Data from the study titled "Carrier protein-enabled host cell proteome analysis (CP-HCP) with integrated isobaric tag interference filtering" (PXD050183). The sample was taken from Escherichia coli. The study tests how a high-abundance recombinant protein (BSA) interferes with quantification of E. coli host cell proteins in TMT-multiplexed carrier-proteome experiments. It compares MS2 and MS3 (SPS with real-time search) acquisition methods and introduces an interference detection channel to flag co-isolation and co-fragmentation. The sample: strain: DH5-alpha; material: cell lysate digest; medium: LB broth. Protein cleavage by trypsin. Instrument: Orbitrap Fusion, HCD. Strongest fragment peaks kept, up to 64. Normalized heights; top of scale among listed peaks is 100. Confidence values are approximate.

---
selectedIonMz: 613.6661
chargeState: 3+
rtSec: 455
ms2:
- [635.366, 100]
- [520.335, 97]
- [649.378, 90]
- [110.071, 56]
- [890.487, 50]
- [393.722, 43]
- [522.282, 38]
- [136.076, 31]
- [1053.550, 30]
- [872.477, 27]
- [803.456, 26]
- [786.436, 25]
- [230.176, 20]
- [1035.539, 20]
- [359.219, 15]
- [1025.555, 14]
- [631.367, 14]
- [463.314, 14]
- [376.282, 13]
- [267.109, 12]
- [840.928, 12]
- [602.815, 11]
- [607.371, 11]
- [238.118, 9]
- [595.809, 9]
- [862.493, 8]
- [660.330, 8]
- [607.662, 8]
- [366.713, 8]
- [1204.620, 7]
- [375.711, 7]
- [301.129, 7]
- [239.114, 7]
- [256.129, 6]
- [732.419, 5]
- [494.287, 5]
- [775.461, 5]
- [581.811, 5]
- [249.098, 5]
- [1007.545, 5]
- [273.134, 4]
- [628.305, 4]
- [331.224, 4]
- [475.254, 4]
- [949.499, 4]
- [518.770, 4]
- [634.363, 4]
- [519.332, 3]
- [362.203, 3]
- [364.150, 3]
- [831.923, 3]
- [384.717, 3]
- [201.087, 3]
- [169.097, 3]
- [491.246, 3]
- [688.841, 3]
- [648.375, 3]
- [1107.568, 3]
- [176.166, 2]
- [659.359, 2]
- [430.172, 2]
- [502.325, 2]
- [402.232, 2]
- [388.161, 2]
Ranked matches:
1. (tmt)-EYLPASYHEGSK(tmt) (0.99)
Formula: C78[13C]8H129N17[15N]2O25; Mass error: +8.1 ppm; Backbone bonds with an ion: 11 of 11; Protein: Bifunctional aldehyde-alcohol dehydrogenase AdhE (adhE, P0A9Q8)
Labelled peaks: 110.071 imm(H) | 136.076 imm(Y) | 169.097 int(PA) | 238.118 int(PAS-H2O) | 239.114 int(HE-CO) | 249.098 int(HE-H2O) | 256.129 int(PAS) | 267.109 int(HE) | 273.134 int(YH-CO) | 301.129 int(YH) | 331.224 a1 | 359.219 b1 | 376.282 y1 | 384.717 y5-H2O(2+) | 388.161 int(SYH) | 393.722 y5(2+) | 430.172 int(YHE) | 463.314 y2 | 475.254 y6(2+) | 494.287 a2 | 502.325 y3-H2O | 518.770 y7(2+) | 520.335 y3 | 522.282 b2 | 595.809 b8(2+) | 602.815 y9(2+) | 607.371 a3 | 607.662 precursor-H2O(3+) | 631.367 y4-H2O | 635.366 b3 | 649.378 y4 | 659.359 y10(2+) | 660.330 b9(2+) | 688.841 b10(2+) | 732.419 b4 | 775.461 a5 | 786.436 y5 | 803.456 b5 | 862.493 a6 | 872.477 b6-H2O | 890.487 b6 | 949.499 y6 | 1025.555 a7 | 1035.539 b7-H2O | 1053.550 b7 | 1107.568 y8 | 1204.620 y9